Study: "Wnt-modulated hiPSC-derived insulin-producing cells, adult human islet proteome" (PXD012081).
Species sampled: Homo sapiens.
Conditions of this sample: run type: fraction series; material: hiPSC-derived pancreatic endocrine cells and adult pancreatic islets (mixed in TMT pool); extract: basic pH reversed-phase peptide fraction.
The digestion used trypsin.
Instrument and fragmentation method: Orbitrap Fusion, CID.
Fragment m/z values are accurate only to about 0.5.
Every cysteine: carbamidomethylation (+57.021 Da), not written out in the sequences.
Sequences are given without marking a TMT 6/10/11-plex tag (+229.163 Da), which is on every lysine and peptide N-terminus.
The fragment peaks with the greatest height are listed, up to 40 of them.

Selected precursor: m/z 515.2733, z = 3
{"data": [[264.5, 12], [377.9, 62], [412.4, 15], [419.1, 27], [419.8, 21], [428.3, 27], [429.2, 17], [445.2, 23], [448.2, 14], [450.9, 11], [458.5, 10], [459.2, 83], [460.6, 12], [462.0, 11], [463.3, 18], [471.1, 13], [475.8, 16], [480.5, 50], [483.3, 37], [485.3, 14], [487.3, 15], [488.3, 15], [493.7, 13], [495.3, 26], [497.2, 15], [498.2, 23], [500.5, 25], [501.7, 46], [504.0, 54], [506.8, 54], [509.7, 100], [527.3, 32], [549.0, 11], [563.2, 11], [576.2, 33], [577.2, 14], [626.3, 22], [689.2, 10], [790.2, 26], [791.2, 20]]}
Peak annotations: 377.9 -> b4^2, 428.3 -> b5^2, 448.2 -> y3, 527.3 -> b2, 549.0 -> b7^2, 576.2 -> y4, 577.2 -> y4 13C, 626.3 -> b3, 689.2 -> y5, 790.2 -> y6
Ranked matches: {"CHVQTIQLCR": "high"}
Error: +1.2 ppm
Backbone bonds with an ion: 6 of 9
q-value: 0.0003
From protein: Pescadillo homolog (PES1, O00541)
Precursor neutral mass: 1542.798 Da